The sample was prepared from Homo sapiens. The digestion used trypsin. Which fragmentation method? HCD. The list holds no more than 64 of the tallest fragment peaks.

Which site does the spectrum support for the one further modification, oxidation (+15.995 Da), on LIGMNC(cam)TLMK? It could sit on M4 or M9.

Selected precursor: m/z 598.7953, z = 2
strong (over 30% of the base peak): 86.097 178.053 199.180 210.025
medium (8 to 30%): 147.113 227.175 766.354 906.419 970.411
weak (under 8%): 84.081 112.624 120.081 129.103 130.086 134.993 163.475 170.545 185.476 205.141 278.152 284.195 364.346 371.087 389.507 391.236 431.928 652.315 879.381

It sits on M4: LIGM(ox)NC(cam)TLMK. Looking at y2 at 278.152, y3 at 391.236 and y6 at 766.354, the match is with M4, not with M9.

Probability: 99%
Assigned peaks:
- imm L/I, 86.097
- a2, 199.180
- y8-CH4SO, 906.419
- y8, 970.411
- b2, 227.175
- y1, 147.113
- y6, 766.354
- y1-NH3, 130.086
- y2, 278.152
- b3, 284.195
- y3, 391.236
- imm K-NH3, 84.081
- y5, 652.315
- y1-H2O, 129.103